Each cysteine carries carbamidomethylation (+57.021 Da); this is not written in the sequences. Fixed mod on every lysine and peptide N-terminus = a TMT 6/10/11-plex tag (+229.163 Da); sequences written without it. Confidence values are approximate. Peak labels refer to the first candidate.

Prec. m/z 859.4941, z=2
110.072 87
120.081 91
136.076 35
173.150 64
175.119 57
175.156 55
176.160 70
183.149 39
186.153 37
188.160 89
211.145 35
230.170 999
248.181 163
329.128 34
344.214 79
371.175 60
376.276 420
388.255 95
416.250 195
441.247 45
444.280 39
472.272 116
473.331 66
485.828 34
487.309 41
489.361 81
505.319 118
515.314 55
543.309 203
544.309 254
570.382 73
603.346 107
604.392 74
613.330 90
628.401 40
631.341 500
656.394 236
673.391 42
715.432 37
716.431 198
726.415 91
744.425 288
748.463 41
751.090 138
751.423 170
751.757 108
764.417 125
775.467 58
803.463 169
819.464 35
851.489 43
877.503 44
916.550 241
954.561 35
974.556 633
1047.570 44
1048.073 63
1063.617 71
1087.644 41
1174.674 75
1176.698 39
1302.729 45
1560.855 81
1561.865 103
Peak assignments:
183.149 → internal-IP-CO
211.145 → internal-IP
230.170 → intact tag
371.175 → internal-PLC
376.276 → y1
388.255 → a1
416.250 → b1
487.309 → y2-H2O
505.319 → y2
544.309 → b2
603.346 → a3
604.392 → y3
613.330 → b3-H2O
631.341 → b3
716.431 → a4
726.415 → b4-H2O
744.425 → b4
764.417 → y4
877.503 → y5
954.561 → b6
974.556 → y6
1087.644 → y7
1174.674 → y8
1302.729 → y9
ID: WQSIPLCVEK [very high, 99%]
PTMs: only the fixed ones
Elemental formula: C73[13C]8H130N16[15N]2O20S
Calculated mass: 1716.9639 Da
Mass error: +5.7 ppm
Backbone bonds with an ion: 9 of 9
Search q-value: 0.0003
Protein match: Complement factor H (CFH, P08603)
Position in protein: 858-867
Taxon: Homo sapiens

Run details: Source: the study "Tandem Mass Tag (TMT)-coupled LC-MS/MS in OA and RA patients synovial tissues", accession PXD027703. Material from Homo sapiens was analysed. Conditions of this sample: run type: fraction series; material: synovial tissue; mixed groups: rheumatoid arthritis pools and osteoarthritis pools; extract: high pH reversed-phase peptide fraction. Proteins were digested with trypsin. Instrument and fragmentation method: Q Exactive, HCD.